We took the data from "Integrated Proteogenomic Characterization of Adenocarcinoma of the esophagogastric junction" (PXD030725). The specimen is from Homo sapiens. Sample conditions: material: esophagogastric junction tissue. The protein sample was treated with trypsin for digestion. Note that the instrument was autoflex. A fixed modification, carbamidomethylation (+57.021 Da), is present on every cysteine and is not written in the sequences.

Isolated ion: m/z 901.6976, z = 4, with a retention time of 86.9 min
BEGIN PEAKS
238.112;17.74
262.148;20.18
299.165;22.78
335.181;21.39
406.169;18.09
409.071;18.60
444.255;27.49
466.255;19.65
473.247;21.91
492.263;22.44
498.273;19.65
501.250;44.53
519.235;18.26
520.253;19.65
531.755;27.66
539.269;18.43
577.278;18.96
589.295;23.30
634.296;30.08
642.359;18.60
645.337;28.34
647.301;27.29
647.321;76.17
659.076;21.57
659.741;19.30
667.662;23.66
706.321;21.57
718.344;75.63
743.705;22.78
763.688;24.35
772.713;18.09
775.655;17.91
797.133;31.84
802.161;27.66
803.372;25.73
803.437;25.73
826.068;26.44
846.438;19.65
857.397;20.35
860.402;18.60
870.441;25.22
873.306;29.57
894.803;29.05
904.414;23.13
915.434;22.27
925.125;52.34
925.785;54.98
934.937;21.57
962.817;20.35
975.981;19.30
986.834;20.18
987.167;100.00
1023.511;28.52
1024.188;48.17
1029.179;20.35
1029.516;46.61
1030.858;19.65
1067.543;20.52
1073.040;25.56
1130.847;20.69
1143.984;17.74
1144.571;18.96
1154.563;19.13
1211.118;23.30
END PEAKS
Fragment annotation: 406.169: b5, 501.250: b6-H2O, 531.755: y8++, 647.321: b7, 667.662: y17+++, 718.344: b8, 772.713: y20+++, 846.438: y14++, 870.441: b10-H2O, 915.434: y7, 925.125: y25+++, 962.817: y26+++, 1029.179: y28+++, 1029.516: y28+++ 13C
Proposed peptide: AGGYGIQALGGMLVESVHGDFLNVVGFPLNHFCK, probability 0.90
Modified residues: only the fixed ones | Explained intensity: 28% | Backbone bonds with an ion: 10 of 33 | Measured neutral mass: 3602.761 Da